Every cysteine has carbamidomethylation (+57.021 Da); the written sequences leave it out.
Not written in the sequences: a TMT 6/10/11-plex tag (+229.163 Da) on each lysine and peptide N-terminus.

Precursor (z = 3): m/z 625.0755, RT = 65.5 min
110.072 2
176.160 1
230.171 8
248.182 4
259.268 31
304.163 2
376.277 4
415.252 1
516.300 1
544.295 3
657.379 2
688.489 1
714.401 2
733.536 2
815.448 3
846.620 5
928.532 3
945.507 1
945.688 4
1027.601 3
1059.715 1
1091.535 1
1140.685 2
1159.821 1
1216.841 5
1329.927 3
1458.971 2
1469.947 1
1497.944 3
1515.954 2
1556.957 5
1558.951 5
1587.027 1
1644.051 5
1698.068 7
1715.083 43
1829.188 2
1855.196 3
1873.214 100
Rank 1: GQELGTLVLKK 99%
Bonds covered: 10 of 10
Neutral mass: 1872.205 Da
Order taken from the database: none
Annotation: 376.277: y1, 733.536: y2, 846.620: y3, 945.688: y4, 1159.821: y6, 1216.841: y7, 1329.927: y8, 1458.971: y9, 1587.027: y10, 415.252: b2, 544.295: b3, 657.379: b4, 714.401: b5, 815.448: b6, 928.532: b7, 1027.601: b8, 1140.685: b9, 1497.944: b10, 516.300: a3, 1469.947: a10, 1873.214: precursor, 230.171: cleaved tag

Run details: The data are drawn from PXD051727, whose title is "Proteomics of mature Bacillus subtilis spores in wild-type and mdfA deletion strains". Sample origin: Bacillus subtilis PY79. Conditions of this sample: strain: PY79; material: mature spores; extract: high pH reversed-phase peptide fraction; fraction: 7. enzyme=trypsin. Instrument used: Orbitrap Fusion.